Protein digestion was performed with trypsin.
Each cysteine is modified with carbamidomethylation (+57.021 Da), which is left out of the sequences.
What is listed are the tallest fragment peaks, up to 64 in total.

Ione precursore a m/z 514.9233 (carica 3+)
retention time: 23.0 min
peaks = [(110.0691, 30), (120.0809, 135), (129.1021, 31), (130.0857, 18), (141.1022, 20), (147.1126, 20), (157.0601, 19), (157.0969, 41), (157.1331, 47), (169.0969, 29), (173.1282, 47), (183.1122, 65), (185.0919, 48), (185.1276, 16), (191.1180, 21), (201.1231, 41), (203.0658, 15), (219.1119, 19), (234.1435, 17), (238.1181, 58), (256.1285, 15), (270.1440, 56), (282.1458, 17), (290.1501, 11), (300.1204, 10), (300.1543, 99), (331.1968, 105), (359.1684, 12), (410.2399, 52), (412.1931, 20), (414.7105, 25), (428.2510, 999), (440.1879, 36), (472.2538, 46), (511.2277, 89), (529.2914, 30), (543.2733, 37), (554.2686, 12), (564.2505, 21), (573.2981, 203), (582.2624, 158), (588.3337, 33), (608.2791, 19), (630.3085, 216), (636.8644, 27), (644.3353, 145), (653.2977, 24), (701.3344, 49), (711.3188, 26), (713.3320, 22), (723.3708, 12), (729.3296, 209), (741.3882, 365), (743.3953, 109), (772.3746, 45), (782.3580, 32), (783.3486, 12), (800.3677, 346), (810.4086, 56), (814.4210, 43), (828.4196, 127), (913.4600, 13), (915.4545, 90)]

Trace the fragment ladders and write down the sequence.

The 3+ precursor ion, m/z 514.9233, has neutral mass 1541.748 Da.

y ladder, starting at 19.018 for water plus a proton, read from the C-terminus:
y1 147.1126: +128.0948 = K
y2 234.1435: +87.0309 = S
y3 331.1968: +97.0533 = P
y4 428.2510: +97.0542 = P
y5 543.2733: +115.0223 = D
y6 630.3085: +87.0352 = S
y7 743.3953: +113.0868 = L/I
y8 814.4210: +71.0257 = A
Delta mass, final y ion to intact peptide (MH+): 728.33 = an open gap

b ladder from the N-terminus, baseline proton = 1.007:
b(n) 440.1879: +439.1806 = an open gap
b(n) 511.2277: +71.0398 = A
b(n) 582.2624: +71.0347 = A
b(n) 729.3296: +147.0672 = F
b(n) 800.3677: +71.0381 = A
b(n) 913.4600: +113.0923 = L/I

Combined: <gap 439.1806>AAFALSDPPSK. These steps give only the mass of each gap. Mass does not tell L from I, so L stands for either.

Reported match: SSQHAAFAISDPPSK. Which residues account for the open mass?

SSQH accounts for the 439.1806 gap (calc. 439.182).
Peptide mass: 1541.747 Da (calculated).

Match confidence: very strong
Fragment matches: imm(H) (110.0691), imm(F) (120.0809), y1-H2O (129.1021), y1-NH3 (130.0857), y1 (147.1126), b2-H2O (157.0601), y3-H2O²⁺ (157.0969), int AI-CO (157.1331), int IS-CO (173.1282), int IS-H2O (183.1122), int PS (185.0919), int AI (185.1276), int AF-CO (191.1180), int IS (201.1231), int SD (203.0658), int AF (219.1119), y2 (234.1435), int PPS (282.1458), int AAF (290.1501), int SDP (300.1204), y3 (331.1968), y4-H2O (410.2399), a4 (412.1931), y4 (428.2510), b4 (440.1879), y9-H2O²⁺ (472.2538), b5 (511.2277), y5 (543.2733), a6 (554.2686), b6-H2O (564.2505), b6 (582.2624), y6 (630.3085), a7 (701.3344), b7-H2O (711.3188), b7 (729.3296), y7 (743.3953), a8 (772.3746), b8-H2O (782.3580), b8-NH3 (783.3486), b8 (800.3677), y8 (814.4210), b9 (913.4600)